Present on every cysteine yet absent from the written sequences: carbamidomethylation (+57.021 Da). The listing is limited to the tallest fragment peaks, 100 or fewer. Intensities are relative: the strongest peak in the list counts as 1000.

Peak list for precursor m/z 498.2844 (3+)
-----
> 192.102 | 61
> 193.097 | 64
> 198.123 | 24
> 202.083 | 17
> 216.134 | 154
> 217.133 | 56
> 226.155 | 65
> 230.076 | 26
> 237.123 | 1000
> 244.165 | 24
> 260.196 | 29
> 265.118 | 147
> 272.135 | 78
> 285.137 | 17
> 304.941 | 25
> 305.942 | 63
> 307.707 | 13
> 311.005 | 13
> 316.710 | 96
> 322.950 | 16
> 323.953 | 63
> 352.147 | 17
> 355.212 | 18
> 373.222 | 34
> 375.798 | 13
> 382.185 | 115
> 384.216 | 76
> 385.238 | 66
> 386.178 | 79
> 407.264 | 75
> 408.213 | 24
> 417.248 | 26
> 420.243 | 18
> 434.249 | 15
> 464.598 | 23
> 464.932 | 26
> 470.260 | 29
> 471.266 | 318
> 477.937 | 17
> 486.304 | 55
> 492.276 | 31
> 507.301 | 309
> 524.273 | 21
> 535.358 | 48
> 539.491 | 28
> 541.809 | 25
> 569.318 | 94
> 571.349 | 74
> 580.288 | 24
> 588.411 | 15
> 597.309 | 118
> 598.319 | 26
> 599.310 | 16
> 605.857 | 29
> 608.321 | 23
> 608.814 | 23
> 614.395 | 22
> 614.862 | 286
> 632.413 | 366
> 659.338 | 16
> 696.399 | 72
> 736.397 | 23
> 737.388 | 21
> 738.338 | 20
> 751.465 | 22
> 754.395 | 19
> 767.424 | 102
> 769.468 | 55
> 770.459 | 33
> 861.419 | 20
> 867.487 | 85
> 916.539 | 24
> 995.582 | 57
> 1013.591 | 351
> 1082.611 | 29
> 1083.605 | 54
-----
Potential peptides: {"TYSKPFHPKFIK": "99%"}
Modifications: none; Molecular formula: C74H109N17O16; Monoisotopic mass: 1491.8238 Da; Cleavages seen: 10 of 11; Protein's organism: Homo sapiens
Peak annotations: {"237.123": "a2", "632.413": "y5", "1013.591": "y8", "507.301": "y8^2+", "614.862": "y10^2+", "216.134": "internal SK", "265.118": "b2", "382.185": "internal PFH", "316.710": "y5^2+", "407.264": "y3", "571.349": "y9^2+", "696.399": "y11^2+", "385.238": "y6^2+", "226.155": "internal KP", "769.468": "y6", "486.304": "internal PKFI", "535.358": "y4", "373.222": "internal KPF", "492.276": "p-18^3+", "260.196": "y2", "605.857": "y10-18^2+", "464.932": "y11^3+ isotope", "198.123": "internal SK-18", "916.539": "y7", "608.321": "b10-18^2+", "608.814": "b10-17^2+", "464.598": "y11^3+", "861.419": "b7", "352.147": "b3"}

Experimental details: The sample comes from Homo sapiens. The sample: material: exosomes (extracellular vesicles) from AML blasts; clinical group: acute myeloid leukemia; method: LC-MS/MS, Q Exactive. The proteins underwent trypsin digestion. The experiment used HCD for fragmentation.